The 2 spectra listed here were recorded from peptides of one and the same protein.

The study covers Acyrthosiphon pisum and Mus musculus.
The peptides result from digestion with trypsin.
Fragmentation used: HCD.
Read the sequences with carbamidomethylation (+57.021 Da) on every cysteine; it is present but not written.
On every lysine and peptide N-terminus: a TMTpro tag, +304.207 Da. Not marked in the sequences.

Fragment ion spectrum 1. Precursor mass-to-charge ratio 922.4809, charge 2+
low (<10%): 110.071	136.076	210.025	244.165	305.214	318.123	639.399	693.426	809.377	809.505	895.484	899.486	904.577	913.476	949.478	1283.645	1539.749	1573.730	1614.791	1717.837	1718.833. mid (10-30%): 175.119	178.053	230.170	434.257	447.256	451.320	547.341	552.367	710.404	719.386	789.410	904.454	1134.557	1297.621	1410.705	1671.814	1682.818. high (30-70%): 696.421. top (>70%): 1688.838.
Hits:
1) EIYGQTETGLICR (very high, 99%)
Fragment ions: b1+ (434.257); y11+ (1297.621); y12+ (1410.705); y10+ (1134.557); y6+ (719.386); y1+ (175.119); b2+ (547.341); b3+ (710.404); whole tag (305.214); b5+ (895.484); y2-NH3+ (318.123); Y immonium (136.076); y8+ (949.478); prec-H2O++ (913.476); b9+ (1283.645)

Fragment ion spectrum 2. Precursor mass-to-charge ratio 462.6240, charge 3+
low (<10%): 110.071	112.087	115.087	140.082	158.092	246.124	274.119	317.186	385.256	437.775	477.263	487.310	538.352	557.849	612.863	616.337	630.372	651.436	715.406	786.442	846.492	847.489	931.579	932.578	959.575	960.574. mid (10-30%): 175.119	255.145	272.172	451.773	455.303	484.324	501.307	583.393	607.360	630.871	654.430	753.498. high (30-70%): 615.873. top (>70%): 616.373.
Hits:
1) GDRVAVVLPR (very high, 99%)
Fragment ions: y2-NH3+ (255.145); y6+ (654.430); y8++ (455.303); y7+ (753.498); y1+ (175.119); b7++ (501.307); y5+ (583.393); y4+ (484.324); y2+ (272.172); b6++ (451.773); b3-NH3+ (616.337); b8++ (557.849); b3++ (317.186); y3+ (385.256); b2+ (477.263); R-NH3 immonium (112.087); b5-NH3+ (786.442); b4-NH3+ (715.406); y1-NH3+ (158.092)

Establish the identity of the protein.
Acyl-coenzyme A synthetase ACSM2, mitochondrial (Acsm2, Q8K0L3, Mus musculus).

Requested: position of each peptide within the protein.
GDRVAVVLPR (106-115), EIYGQTETGLICR (360-372).

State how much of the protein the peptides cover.
23/575 residues (4%).